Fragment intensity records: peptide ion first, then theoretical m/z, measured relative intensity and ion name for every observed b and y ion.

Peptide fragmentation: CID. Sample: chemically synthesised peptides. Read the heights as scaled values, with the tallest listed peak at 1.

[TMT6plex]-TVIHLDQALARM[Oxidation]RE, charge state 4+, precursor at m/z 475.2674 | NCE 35
340.718   0.50 b4++
397.260   0.06 b5++
430.286   0.22 b2
431.732   0.33 y7++
452.566   0.50 y11+++
454.774   0.22 b6++
495.761   0.11 y8++
543.370   0.72 b3
553.275   0.50 y9++
554.322   0.39 b8++
584.336   0.06 b13+++
609.817   1.00 y10++
610.864   0.22 b9++
646.382   0.11 b10++
678.335   0.22 y5
680.429   0.06 b4

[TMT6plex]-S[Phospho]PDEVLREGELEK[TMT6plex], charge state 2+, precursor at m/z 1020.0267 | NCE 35
376.276   0.91 y1
397.169   0.18 b1
494.221   0.09 b2
505.318   0.27 y2
545.309   0.02 y7++
553.776   0.04 b7++
601.851   0.13 y8++
609.248   0.53 b3
618.402   0.42 y3
646.808   0.04 b9++
651.385   0.06 y9++
711.329   0.06 b10++
715.906   0.53 y10++
738.291   0.10 b4
747.445   0.35 y4
767.871   0.08 b11++
773.420   0.12 y11++
804.466   0.23 y5
821.946   1.00 y12++
832.393   0.64 b12++
837.359   0.18 b5
933.509   0.18 y6
950.443   0.19 b6
1089.610   0.12 y7
1202.694   0.11 y8
1235.587   0.16 b8
1292.609   0.09 b9
1301.763   0.15 y9
1421.651   0.11 b10
1430.805   0.65 y10
1534.735   0.08 b11
1545.832   0.02 y11
1642.885   0.35 y12
1663.778   0.24 b12

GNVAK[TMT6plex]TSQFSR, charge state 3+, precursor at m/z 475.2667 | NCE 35
342.177   0.40 b4
350.221   0.40 b5++
400.745   0.20 b6++
444.261   0.80 b7++
537.278   0.40 y4
541.811   1.00 y7++
577.330   0.80 y8++
624.310   0.40 y5
725.358   0.40 y6

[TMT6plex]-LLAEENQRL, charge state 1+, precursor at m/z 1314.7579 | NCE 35
416.262   0.03 y3
456.338   0.19 b2
527.375   0.23 b3
530.305   0.37 y4
656.418   0.47 b4
659.347   0.60 y5
785.461   0.45 b5
788.390   0.06 y6
859.427   0.17 y7
899.504   0.39 b6
972.511   0.14 y8
1027.562   0.61 b7
1183.663   1.00 b8

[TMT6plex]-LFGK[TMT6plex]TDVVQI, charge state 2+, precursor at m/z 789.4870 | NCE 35
343.254   0.08 b1
458.297   0.02 y4
490.323   0.05 b2
503.328   0.03 b5++
547.344   0.01 b3
560.842   0.78 b6++
610.376   0.29 b7++
659.910   0.41 b8++
723.940   1.00 b9++
904.602   0.02 b4
1031.630   0.01 y7
1088.651   0.05 y8
1120.677   0.05 b6
1219.745   0.05 b7
1235.720   0.07 y9
1318.813   0.07 b8